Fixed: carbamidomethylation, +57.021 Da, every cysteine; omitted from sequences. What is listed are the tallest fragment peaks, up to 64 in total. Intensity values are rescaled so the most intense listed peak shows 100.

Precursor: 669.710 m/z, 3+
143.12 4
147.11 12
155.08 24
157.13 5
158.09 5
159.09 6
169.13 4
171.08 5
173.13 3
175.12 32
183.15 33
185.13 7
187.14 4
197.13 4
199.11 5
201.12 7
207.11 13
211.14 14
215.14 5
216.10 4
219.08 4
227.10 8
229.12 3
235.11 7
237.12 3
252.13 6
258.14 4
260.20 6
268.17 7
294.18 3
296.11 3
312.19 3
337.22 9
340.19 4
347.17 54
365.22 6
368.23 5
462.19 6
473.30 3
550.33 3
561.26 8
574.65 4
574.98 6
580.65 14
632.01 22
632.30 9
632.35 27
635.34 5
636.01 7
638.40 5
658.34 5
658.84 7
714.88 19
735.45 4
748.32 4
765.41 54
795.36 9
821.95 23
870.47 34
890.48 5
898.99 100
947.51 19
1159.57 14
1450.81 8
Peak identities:
y1 +R 175.12
y3 +GD 347.17
y4 +D 462.19
y5 +V 561.26
y6 +A 632.30
y7 +Y 795.36
y11 1159.57
y12(2+) +R 658.34
y13(2+) +L 714.88
y14(2+) +T 765.41
y15(2+) +L 821.95
y16(2+) +P 870.47
y16(3+) 580.65
y17(2+) +G 898.99
y18(2+) +P 947.51
y18(3+) 632.01
b2 +LP 211.14
b3 +G 268.17
b4 +P 365.22
b9(2+) 473.30
b11(2+) +GP 550.33
y1-NH3 158.09
y17-NH3(2+) 890.48
a2 183.15
a4 337.22
PG internal 155.08
LT-CO internal 187.14
LT-H2O internal 197.13
YA-CO internal 207.11
LT internal 215.14
YA internal 235.11
PGP internal 252.13
PLT-H2O internal 294.18
PLT internal 312.19
y18(3+) M+1 632.35
y12(2+) M+1 658.84
Peptide call: LPGPLTLRPGPIYAVDGDR - 99%
Mods: none | Calculated monoisotopic mass: 2006.0949 Da | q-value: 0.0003 | Observed mass: 2006.108 Da | Order not shown by the fragments: G10-P11, G17-D18

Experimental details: Digestion enzyme: trypsin. Recorded with HCD fragmentation (instrument: Q Exactive).